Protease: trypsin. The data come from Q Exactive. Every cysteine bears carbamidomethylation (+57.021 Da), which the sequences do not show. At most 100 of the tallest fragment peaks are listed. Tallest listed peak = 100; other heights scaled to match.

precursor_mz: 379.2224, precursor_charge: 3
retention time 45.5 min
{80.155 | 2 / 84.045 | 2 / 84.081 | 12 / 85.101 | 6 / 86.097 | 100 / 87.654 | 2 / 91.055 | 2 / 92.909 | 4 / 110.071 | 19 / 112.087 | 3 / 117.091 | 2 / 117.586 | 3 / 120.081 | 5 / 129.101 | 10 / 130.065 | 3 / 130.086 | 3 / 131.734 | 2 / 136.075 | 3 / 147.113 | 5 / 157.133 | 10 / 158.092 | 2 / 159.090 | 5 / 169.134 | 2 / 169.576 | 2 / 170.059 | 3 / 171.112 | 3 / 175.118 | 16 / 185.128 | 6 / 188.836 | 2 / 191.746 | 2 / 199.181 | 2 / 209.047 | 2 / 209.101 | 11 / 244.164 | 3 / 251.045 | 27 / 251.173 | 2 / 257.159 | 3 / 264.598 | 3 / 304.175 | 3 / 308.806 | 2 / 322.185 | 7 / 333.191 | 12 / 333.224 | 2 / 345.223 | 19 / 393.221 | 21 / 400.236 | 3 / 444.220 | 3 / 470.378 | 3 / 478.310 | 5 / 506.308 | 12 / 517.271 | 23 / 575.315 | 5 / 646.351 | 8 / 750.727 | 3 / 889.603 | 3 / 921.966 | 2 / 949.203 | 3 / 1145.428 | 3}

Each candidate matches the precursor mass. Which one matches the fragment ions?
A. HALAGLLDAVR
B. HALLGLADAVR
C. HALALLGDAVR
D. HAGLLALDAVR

(C)

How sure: 99%
Peaks accounted for: 86.097 -> L/I immonium, 110.071 -> H immonium, 112.087 -> R-NH3 immonium, 157.133 -> internal-AL-CO, 158.092 -> y1-NH3, 171.112 -> internal-LG, 175.118 -> y1, 185.128 -> internal-AL, 209.101 -> b2, 257.159 -> y2-NH3, 304.175 -> b3-H2O, 322.185 -> b3, 345.223 -> y3, 393.221 -> b4, 478.310 -> a5, 506.308 -> b5, 517.271 -> y5